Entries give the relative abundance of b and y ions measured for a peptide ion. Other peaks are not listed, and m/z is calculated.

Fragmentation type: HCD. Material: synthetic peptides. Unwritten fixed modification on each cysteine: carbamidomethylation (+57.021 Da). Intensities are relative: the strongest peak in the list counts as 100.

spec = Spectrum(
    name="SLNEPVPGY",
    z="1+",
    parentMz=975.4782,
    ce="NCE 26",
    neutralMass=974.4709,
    ms2={201.123: (2, "b2"), 315.166: (10, "b3"), 336.155: (92, "y3"), 435.224: (1, "y4"), 444.209: (56, "b4"), 532.277: (33, "y5"), 541.262: (20, "b5"), 640.330: (100, "b6"), 661.319: (4, "y6"), 737.383: (3, "b7"), 775.362: (2, "y7"), 794.404: (5, "b8")}
)

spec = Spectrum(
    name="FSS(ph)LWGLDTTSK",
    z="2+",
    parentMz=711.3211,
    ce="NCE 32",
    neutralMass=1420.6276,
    ms2={147.113: (7, "y1"), 234.145: (10, "y2"), 235.108: (11, "b2"), 335.193: (8, "y3"), 402.106: (7, "b3"), 436.240: (17, "y4"), 454.230: (6, "y8²⁺"), 551.267: (20, "y5"), 664.351: (13, "y6"), 721.373: (100, "y7"), 907.452: (70, "y8"), 1020.536: (10, "y9"), 1187.534: (5, "y10"), 1275.529: (1, "b11")}
)

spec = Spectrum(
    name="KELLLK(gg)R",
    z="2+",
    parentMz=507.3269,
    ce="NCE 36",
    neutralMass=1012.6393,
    ms2={175.119: (21, "y1"), 258.145: (7, "b2"), 371.229: (7, "b3"), 417.257: (12, "y2"), 484.313: (3, "b4"), 530.341: (35, "y3"), 597.397: (1, "b5"), 643.425: (50, "y4"), 756.509: (100, "y5"), 885.552: (87, "y6")}
)

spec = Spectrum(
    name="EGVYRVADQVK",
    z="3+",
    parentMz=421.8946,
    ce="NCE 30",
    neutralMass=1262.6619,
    ms2={147.113: (22, "y1"), 187.071: (3, "b2"), 246.181: (11, "y2"), 374.240: (9, "y3"), 408.240: (43, "y7²⁺"), 489.267: (22, "y4"), 489.772: (100, "y8²⁺"), 539.306: (12, "y9²⁺"), 560.304: (21, "y5"), 567.817: (13, "y10²⁺"), 605.304: (15, "b5"), 659.372: (8, "y6"), 704.373: (3, "b6"), 890.437: (2, "b8")}
)

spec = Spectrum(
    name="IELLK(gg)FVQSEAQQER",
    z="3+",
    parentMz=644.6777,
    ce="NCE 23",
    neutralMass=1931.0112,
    ms2={175.119: (3, "y1"), 243.134: (52, "b2"), 304.162: (3, "y2"), 316.162: (2, "y5²⁺"), 356.218: (20, "b3"), 380.683: (2, "y6²⁺"), 424.199: (4, "y7²⁺"), 432.220: (7, "y3"), 469.302: (10, "b4"), 479.292: (5, "b7²⁺"), 488.228: (12, "y8²⁺"), 537.762: (6, "y9²⁺"), 543.321: (7, "b8²⁺"), 560.279: (13, "y4"), 586.837: (3, "b9²⁺"), 611.297: (8, "y10²⁺"), 631.316: (23, "y5"), 651.359: (5, "b10²⁺"), 686.877: (2, "b11²⁺"), 711.440: (10, "b5"), 732.365: (36, "y11²⁺"), 750.906: (2, "b12²⁺"), 760.358: (15, "y6"), 788.908: (39, "y12²⁺"), 814.936: (1, "b13²⁺"), 845.450: (100, "y13²⁺"), 847.390: (36, "y7"), 858.508: (8, "b6"), 879.457: (1, "b14²⁺"), 909.971: (23, "y14²⁺"), 957.577: (10, "b7"), 975.449: (21, "y8"), 1074.517: (3, "y9"), 1085.635: (4, "b8"), 1172.667: (1, "b9"), 1221.586: (5, "y10")}
)

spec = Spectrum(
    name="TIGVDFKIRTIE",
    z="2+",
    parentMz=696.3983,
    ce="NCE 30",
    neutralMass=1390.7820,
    ms2={148.060: (7, "y1"), 215.139: (42, "b2"), 261.145: (2, "y2"), 272.160: (39, "b3"), 371.229: (8, "b4"), 453.774: (9, "y7²⁺"), 486.256: (5, "b5"), 511.287: (11, "y8²⁺"), 515.806: (11, "b9²⁺"), 518.293: (18, "y4"), 560.822: (10, "y9²⁺"), 566.330: (9, "b10²⁺"), 589.332: (100, "y10²⁺"), 622.872: (15, "b11²⁺"), 631.377: (23, "y5"), 645.874: (16, "y11²⁺"), 759.472: (22, "y6"), 761.419: (3, "b7"), 874.503: (9, "b8"), 906.541: (26, "y7"), 1021.568: (47, "y8"), 1030.604: (8, "b9"), 1120.636: (6, "y9"), 1177.658: (71, "y10")}
)